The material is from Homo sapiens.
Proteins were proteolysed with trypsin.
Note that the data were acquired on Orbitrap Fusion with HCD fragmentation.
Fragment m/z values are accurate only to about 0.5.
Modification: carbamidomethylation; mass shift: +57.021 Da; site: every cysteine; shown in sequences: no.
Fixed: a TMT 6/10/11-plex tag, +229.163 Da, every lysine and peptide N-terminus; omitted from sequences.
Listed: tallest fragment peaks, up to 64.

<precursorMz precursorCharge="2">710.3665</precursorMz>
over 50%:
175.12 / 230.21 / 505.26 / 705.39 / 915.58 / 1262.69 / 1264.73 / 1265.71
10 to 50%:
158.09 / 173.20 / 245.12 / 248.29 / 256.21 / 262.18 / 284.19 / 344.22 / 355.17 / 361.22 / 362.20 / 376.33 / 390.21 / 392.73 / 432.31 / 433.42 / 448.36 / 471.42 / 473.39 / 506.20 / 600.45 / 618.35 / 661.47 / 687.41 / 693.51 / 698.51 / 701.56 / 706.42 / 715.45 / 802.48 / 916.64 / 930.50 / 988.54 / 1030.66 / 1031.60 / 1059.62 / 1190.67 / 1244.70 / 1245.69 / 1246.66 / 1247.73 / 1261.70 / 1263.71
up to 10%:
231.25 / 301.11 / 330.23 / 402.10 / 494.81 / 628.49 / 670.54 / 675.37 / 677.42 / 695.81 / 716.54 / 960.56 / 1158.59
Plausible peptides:
- CDLSPWAVSR (confidence 99%)
PTMs: only the fixed ones
Precursor error: +0.4 ppm
Explained intensity: 50%
Taxon: Homo sapiens
Precursor neutral mass: 1418.718 Da
Stretches of unproven order: P5-W6
Ion assignments:
705.39 → b4
915.58 → y8
505.26 → b2
175.12 → y1
1059.62 → b7
618.35 → y5 or b3
701.56 → p-H2O++
802.48 → y7
687.41 → b4-H2O
715.45 → y6
988.54 → b6
1030.66 → y9
390.21 → b1
361.22 → y3
1245.69 → b9
1031.60 → y9 M+1
262.18 → y2
506.20 → b2 M+1
344.22 → y3-NH3
706.42 → b4 M+1
916.64 → y8 M+1
600.45 → b3-H2O or y5-H2O
1246.66 → b9 M+1
432.31 → y4
716.54 → y6 M+1
960.56 → a6
1158.59 → b8
677.42 → a4